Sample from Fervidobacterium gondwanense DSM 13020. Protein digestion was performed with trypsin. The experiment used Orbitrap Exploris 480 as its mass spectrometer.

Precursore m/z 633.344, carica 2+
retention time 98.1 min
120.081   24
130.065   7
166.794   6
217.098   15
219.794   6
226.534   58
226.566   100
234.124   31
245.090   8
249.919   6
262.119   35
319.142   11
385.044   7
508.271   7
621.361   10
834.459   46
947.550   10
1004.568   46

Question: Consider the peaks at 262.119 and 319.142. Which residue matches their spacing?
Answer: Gap 57.023: glycine (G), residue mass 57.021.

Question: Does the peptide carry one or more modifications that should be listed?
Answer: Modifications to report: none.

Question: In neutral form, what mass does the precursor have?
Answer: In daltons, 1264.673, from (m/z − 1.00728) × 2.

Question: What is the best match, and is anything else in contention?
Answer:
* NFGLGGVLWFR: very high, 99%

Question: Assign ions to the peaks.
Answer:
y3 508.271
y4 621.361
y7 834.459
y8 947.550
y9 1004.568
b2 262.119
b3 319.142
b2-NH3 245.090
a2 234.124
imm. F 120.081

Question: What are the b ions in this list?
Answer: b2 and b3.

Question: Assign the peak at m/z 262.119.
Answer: m/z 262.119 is labelled b2, which refers to the first 2 residues (NF), charge 1+.

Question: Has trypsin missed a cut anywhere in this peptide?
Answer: There are none.